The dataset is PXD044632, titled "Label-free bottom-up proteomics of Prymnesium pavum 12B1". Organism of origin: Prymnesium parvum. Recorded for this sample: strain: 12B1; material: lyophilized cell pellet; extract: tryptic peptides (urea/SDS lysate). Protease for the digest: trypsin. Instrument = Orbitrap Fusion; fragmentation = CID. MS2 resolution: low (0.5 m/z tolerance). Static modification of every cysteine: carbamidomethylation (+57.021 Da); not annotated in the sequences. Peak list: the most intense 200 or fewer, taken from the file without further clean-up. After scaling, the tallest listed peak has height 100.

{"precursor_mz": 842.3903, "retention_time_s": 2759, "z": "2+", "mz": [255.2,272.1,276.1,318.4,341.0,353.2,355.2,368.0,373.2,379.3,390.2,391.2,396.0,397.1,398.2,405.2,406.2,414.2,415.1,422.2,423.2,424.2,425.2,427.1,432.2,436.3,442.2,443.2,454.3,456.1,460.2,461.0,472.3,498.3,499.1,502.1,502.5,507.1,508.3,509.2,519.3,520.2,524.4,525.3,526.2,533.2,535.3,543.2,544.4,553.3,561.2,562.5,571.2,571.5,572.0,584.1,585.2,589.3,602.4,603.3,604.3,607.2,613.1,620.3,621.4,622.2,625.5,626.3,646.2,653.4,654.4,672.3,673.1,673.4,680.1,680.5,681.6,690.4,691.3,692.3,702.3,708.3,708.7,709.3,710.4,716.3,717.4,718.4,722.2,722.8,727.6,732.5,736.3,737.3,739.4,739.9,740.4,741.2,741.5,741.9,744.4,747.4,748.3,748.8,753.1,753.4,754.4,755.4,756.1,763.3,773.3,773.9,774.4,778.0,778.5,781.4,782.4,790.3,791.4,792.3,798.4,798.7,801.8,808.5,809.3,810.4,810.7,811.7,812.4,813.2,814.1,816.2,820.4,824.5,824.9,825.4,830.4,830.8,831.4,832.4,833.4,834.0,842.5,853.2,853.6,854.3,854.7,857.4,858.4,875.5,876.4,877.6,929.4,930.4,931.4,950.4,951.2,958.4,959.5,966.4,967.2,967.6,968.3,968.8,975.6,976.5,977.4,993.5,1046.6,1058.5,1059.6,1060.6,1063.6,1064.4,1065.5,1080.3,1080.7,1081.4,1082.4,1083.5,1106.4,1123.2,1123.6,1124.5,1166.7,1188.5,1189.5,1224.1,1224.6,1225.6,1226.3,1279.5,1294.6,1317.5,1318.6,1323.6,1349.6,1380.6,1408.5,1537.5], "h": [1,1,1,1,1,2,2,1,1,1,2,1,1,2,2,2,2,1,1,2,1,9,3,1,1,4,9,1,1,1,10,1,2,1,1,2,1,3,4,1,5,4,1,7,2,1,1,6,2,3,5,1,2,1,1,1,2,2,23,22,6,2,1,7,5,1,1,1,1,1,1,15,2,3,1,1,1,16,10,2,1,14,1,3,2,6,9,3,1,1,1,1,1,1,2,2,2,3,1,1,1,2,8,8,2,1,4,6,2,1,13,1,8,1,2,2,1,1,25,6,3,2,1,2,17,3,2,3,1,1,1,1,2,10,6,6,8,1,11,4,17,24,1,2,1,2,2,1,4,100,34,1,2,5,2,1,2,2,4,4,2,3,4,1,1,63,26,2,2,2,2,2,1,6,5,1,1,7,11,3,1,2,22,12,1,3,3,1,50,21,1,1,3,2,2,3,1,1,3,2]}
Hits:
* TSN(+0.98)GVTFTPSATNSNGK 0.75
Observed mass: 1682.766 Da
Marked peaks: 405.2 is y4, 442.2 is b5-H2O, 460.2 is b5, 461.0 is b5 13C, 519.3 is y5, 543.2 is b6-H2O, 561.2 is b6, 602.4 is y6-H2O, 620.3 is y6, 690.4 is b7-H2O, 691.3 is y7 or b7-NH3, 708.3 is b7, 748.3 is y15^2, 778.5 is y8, 781.4 is a8, 791.4 is b8-H2O, 809.3 is b8, 810.4 is b8 13C, 833.4 is prec-H2O^2, 858.4 is y9-NH3, 875.5 is y9, 876.4 is y9 13C, 959.5 is y10-NH3, 976.5 is y10, 977.4 is y10 13C, 1064.4 is b11, 1123.6 is y11, 1124.5 is y11 13C, 1224.6 is y12, 1225.6 is y12 13C, 1323.6 is y13